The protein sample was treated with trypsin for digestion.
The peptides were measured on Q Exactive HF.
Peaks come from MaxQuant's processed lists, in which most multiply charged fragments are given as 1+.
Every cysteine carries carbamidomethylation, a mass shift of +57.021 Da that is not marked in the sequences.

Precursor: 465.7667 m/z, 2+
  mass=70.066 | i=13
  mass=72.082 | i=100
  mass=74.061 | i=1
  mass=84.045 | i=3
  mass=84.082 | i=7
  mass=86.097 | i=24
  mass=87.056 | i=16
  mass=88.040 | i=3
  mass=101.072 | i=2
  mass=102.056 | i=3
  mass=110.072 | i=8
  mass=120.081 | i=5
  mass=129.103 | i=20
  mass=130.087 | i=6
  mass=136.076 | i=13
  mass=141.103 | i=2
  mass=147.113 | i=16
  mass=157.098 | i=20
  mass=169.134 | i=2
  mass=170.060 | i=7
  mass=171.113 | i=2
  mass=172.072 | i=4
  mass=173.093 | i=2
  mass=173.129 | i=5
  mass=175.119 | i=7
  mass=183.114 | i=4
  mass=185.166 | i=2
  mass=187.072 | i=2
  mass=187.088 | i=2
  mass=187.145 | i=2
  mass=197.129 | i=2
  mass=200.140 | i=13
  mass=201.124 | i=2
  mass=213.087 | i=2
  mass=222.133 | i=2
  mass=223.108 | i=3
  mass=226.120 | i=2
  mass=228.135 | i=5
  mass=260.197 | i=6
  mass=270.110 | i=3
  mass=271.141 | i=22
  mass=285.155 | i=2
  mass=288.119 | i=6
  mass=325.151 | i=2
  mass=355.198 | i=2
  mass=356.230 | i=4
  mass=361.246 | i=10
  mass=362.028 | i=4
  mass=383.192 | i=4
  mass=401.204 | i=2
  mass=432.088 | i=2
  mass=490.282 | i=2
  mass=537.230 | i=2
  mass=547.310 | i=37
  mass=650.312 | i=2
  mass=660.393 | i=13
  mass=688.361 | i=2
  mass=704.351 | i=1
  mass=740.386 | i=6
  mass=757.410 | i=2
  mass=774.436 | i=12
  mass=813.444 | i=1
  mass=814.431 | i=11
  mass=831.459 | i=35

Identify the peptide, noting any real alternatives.
VGNLGETIK - very high, 99%

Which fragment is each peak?
147.11 y1
260.20 y2
361.25 y3
547.31 y5
660.39 y6
774.44 y7
831.46 y8
157.10 b2
271.14 b3
130.09 y1-17
757.41 y7-17
813.44 y8-18
814.43 y8-17
129.10 a2
171.11 int LG
172.07 int GN
187.07 int GE
200.14 int NL-28
228.14 int NL
270.11 int GET-18
285.16 int GNL
288.12 int GET
401.20 int LGET
72.08 imm V
74.06 imm T
84.05 imm E-18
84.08 imm K-17
86.10 imm L/I
87.06 imm N
102.06 imm E

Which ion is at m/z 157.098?
m/z 157.098, ion b2, the first 2 residues (VG), charge 1+.

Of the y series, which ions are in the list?
y1, y2, y3, y5, y6, y7 and y8.